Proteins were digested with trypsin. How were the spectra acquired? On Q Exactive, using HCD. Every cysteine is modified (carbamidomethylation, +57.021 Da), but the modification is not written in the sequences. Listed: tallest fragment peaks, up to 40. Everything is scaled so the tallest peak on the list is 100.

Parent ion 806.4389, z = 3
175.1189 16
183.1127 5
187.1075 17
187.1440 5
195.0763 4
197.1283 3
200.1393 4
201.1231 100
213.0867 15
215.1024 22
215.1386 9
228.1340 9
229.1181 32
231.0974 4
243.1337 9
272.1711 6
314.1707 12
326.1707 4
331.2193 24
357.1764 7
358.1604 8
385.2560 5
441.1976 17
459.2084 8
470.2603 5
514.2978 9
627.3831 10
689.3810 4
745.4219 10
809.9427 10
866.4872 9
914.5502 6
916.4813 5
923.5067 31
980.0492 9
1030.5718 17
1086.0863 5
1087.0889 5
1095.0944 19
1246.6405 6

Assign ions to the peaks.
m/z 175.1189: y1
m/z 331.2193: y2
m/z 745.4219: y12^2+
m/z 809.9427: y13^2+
m/z 866.4872: y14^2+
m/z 923.5067: y15^2+
m/z 980.0492: y16^2+
m/z 1030.5718: y17^2+
m/z 1095.0944: y18^2+
m/z 229.1181: b2
m/z 358.1604: b3
m/z 459.2084: b4
m/z 1246.6405: y10-NH3
m/z 1086.0863: y18-H2O^2+
m/z 441.1976: b4-H2O
m/z 201.1231: a2
m/z 187.1440: int TI-CO
m/z 197.1283: int TI-H2O
m/z 200.1393: int IN-CO
m/z 213.0867: int ET-H2O
m/z 215.1386: int TI
m/z 228.1340: int IN
m/z 231.0974: int ET
m/z 243.1337: int IE
m/z 357.1764: int NLE
m/z 470.2603: int INLE

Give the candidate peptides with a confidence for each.
DIETINLELIFSDIEILDRR (0.99)

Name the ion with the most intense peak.
Ion a2 is the peak at m/z 201.1231: the first 2 residues (DI), charge 1+, minus CO.

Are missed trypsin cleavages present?
Yes, 1; the enzyme did not cut after R19.